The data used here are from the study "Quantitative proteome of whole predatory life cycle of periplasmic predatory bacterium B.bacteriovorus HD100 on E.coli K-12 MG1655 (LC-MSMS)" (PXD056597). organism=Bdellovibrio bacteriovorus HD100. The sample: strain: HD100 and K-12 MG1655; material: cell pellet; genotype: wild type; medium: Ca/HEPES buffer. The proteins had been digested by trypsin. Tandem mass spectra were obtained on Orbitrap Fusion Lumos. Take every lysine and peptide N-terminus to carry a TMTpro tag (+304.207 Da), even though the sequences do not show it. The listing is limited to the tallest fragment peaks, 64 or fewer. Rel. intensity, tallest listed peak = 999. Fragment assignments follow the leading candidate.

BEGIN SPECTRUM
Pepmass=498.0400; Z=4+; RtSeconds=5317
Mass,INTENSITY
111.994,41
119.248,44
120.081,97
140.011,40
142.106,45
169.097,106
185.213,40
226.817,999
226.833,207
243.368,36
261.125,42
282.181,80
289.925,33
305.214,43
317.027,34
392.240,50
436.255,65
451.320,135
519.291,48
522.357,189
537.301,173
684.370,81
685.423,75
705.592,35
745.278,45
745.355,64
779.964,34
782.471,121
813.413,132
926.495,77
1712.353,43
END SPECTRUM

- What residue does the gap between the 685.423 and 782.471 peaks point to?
  The gap equals 97.048 and corresponds to proline (P), which has a residue mass of 97.053.

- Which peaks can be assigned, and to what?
  522.357 = y2+ | 537.301 = b2+ | 451.320 = y1+ | 813.413 = b4+ | 782.471 = y4+ | 120.081 = immonium F | 684.370 = b3+ | 282.181 = LPA internal | 926.495 = b5+ | 685.423 = y3+ | 436.255 = b1+ | 519.291 = b2-H2O+ | 305.214 = intact tag

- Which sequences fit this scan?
  MTFELPALPYAK
Confidence: almost certain, 99%